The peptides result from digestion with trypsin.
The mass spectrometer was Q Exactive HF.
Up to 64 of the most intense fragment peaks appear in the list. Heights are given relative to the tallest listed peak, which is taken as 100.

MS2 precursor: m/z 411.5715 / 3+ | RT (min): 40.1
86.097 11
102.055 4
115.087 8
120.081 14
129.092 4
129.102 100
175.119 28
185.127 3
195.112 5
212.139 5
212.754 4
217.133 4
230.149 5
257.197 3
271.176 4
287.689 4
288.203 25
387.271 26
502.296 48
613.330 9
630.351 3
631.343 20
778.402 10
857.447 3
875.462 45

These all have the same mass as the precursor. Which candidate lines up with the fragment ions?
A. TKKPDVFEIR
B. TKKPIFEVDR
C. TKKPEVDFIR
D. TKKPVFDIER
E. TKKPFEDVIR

Option E. Matching b and y ions: 5 for A, 5 for B, 5 for C, 4 for D and 8 for E.

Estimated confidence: confident, 98%
Assignments: 86.097 [L/I immonium], 102.055 [E immonium], 120.081 [F immonium], 175.119 [y1+], 212.139 [b2-H2O+], 230.149 [b2+], 257.197 [internal KK], 271.176 [y2-NH3+], 288.203 [y2+], 387.271 [y3+], 502.296 [y4+], 613.330 [y5-H2O+], 631.343 [y5+], 778.402 [y6+], 857.447 [y7-H2O+], 875.462 [y7+]